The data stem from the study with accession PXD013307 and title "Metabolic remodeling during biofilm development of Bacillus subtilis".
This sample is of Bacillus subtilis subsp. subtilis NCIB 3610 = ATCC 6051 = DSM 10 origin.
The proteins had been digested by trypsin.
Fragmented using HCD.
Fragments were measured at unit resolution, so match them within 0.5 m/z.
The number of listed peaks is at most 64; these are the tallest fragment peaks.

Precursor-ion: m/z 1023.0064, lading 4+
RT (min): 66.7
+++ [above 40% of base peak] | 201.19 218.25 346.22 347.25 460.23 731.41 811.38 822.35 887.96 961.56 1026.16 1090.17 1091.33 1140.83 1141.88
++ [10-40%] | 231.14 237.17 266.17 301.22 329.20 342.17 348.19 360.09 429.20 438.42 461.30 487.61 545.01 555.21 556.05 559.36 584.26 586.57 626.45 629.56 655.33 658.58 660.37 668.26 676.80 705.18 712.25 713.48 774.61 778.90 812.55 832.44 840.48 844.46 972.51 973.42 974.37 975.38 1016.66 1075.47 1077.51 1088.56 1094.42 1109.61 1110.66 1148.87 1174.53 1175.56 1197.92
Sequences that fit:
1. VTYPSVYHQVYNTSGLTEEFMSFVAEHQLATVIEAK | near certain
Chemical formula: C186H278N44O58S; Precursor mass error: +2.1 ppm; Matched intensity: 33%; Bonds covered: 15 of 35; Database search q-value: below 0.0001; Protein: N-acetyldiaminopimelate deacetylase (ykuR, O34916); Protein positions: 281-316; Neutral mass: 4087.996 Da; Order not shown by the fragments: V1-T2, Y3-Q9, Y11-L16, E18-F23, A25-E26, I33-E34, A35-K36
Marked peaks:
b2 201.19
y2 218.25
b4++ or y4++ 231.14
y4 460.23
y5 559.36
y12++ 655.33
y6 660.37
y13++ 705.18
y7 731.41
y8 844.46
y9 972.51
y9 isotope 973.42
y18-H2O++ 1016.66
b9 1075.47
y19++ 1090.17
y10 1109.61
y10 isotope 1110.66
y20++ 1140.83
b10 1174.53
b10 isotope 1175.56